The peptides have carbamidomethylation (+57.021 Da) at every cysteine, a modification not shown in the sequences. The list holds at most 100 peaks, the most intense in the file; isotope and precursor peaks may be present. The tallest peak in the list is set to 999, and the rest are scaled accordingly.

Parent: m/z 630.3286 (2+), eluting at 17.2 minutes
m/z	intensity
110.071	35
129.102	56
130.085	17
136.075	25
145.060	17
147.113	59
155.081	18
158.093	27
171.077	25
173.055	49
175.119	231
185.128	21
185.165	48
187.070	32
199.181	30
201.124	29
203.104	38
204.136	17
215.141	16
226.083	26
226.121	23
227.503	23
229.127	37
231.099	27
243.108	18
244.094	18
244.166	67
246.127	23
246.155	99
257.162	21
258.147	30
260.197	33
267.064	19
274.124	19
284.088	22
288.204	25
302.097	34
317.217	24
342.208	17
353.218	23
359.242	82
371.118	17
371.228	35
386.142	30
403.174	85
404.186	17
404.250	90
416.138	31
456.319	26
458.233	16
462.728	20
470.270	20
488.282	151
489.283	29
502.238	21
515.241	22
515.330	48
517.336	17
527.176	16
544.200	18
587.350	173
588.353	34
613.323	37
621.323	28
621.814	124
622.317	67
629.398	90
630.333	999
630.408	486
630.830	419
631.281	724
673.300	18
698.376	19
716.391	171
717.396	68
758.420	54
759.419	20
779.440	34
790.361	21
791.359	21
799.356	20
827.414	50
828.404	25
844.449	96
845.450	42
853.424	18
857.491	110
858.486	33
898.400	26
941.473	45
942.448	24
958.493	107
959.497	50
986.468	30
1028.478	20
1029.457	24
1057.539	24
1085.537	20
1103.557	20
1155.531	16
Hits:
1. RMDVPSSAAAVR (highly likely, 90%)
PTMs: none
Precursor error: -2.0 ppm
Backbone bonds with an ion: 5 of 11
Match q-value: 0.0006
Stretches of unproven order: M2-D3, P5-A10
Peaks accounted for: 630.333 precursor 2+ | 630.830 precursor 2+ iso1 | 175.119 y1 | 621.814 precursor-NH3 2+ | 857.491 y9 | 403.174 b3 | 622.317 precursor-NH3 2+ iso1 | 758.420 y8 | 386.142 b3-NH3 | 986.468 b10 | 621.323 precursor-H2O 2+ | 158.093 y1-NH3 | 898.400 b9-NH3 | 1057.539 a11 | 257.162 y2-NH3 | 502.238 b4 | 1085.537 b11 | 1103.557 y11 | 470.270 y5-NH3 | 759.419 y8 iso1
Looks chimeric with: DGENQEVEIAR (2+), giving 173.055 b2 | 246.155 y2 | 302.097 b3 | 359.242 y3 | 416.138 b4 | 488.282 y4 | 544.200 b5 | 587.350 y5 | 716.391 y6 | 844.449 y7 | 958.493 y8

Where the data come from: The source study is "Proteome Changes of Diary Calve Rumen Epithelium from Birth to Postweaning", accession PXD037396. The specimen is from Bos taurus. Conditions of this sample: strain: Holstein; material: rumen epithelium. Enzyme: trypsin. How were the spectra acquired? On Q Exactive HF, using HCD.